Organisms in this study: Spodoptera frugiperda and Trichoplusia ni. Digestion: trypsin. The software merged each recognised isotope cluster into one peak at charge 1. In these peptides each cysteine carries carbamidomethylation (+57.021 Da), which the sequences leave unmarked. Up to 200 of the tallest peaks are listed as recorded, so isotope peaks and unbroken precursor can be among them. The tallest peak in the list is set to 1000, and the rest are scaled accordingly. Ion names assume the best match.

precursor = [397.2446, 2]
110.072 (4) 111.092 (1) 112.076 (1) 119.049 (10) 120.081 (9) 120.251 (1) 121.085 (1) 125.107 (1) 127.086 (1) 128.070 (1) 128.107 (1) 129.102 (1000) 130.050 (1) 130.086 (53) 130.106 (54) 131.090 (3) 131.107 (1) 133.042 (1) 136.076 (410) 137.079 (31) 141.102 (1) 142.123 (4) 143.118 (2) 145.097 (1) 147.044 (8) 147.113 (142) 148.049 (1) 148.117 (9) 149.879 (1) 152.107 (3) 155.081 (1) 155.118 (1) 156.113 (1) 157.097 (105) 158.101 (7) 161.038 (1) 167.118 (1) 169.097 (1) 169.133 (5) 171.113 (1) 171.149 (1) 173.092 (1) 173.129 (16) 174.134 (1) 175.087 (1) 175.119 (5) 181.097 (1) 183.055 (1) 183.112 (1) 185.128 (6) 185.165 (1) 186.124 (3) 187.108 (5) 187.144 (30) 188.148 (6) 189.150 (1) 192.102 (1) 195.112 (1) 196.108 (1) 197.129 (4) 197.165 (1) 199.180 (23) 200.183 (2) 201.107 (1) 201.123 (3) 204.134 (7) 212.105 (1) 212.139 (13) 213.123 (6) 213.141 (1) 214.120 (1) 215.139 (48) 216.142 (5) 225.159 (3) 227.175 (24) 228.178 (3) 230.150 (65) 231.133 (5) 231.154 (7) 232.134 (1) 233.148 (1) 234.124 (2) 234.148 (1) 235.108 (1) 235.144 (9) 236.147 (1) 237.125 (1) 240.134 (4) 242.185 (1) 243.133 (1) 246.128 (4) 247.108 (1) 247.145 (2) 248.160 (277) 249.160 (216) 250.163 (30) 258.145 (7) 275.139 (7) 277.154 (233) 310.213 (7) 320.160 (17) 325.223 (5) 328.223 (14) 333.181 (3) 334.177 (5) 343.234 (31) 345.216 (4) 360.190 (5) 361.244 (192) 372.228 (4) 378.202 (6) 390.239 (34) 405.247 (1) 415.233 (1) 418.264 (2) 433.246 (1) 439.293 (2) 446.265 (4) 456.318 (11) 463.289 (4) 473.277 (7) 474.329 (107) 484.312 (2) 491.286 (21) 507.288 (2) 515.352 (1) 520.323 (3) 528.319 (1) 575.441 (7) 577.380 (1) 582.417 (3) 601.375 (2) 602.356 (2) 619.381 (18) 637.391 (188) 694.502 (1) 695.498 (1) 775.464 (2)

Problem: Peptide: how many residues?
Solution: Residue count: 7.

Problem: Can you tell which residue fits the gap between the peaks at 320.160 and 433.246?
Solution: The match is leucine or isoleucine (L/I): gap 113.086, residue mass 113.084.

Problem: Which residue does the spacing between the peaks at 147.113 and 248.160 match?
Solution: For a gap of 101.047, the match is threonine (T), with residue mass 101.048.

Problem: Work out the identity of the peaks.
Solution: 147.113 -> y1 | 248.160 -> y2 | 361.244 -> y3 | 474.329 -> y4 | 637.391 -> y5 | 157.097 -> b2 | 320.160 -> b3 | 433.246 -> b4 | 130.086 -> y1-NH3 | 230.150 -> y2-H2O | 231.133 -> y2-NH3 | 343.234 -> y3-H2O | 456.318 -> y4-H2O | 619.381 -> y5-H2O | 415.233 -> b4-H2O | 528.319 -> b5-H2O | 129.102 -> a2 | 405.247 -> a4 | 187.144 -> internal LT-CO | 197.129 -> internal LT-H2O | 199.180 -> internal LL-CO | 215.139 -> internal LT | 227.175 -> internal LL | 249.160 -> internal YL-CO | 277.154 -> internal YL | 310.213 -> internal LLT-H2O | 328.223 -> internal LLT | 390.239 -> internal YLL | 491.286 -> internal YLLT | 136.076 -> Imm-Y | 130.106 -> a2 isotope | 131.090 -> y1-NH3 isotope | 131.107 -> a2 2nd isotope | 137.079 -> Imm-Y isotope | 148.117 -> y1 isotope | 158.101 -> b2 isotope | 188.148 -> internal LT-CO isotope | 189.150 -> internal LT-CO 2nd isotope | 200.183 -> internal LL-CO isotope | 216.142 -> internal LT isotope | 228.178 -> internal LL isotope | 231.154 -> y2-H2O isotope | 250.163 -> internal YL-CO isotope

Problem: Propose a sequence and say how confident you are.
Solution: {"GVYLLTK": "almost certain, 99%"}

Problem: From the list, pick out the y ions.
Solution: y1, y2, y3, y4 and y5.

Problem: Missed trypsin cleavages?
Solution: It has none.

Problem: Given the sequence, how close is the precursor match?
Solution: The computed m/z is 397.2445; the error is therefore +0.1 ppm.

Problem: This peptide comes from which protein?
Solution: Uncharacterized oxidoreductase MT0954 (LOC118264943, A0A9R0EAC9, Spodoptera frugiperda), residues 120 to 126 (not unique: other genes encoding it, 4).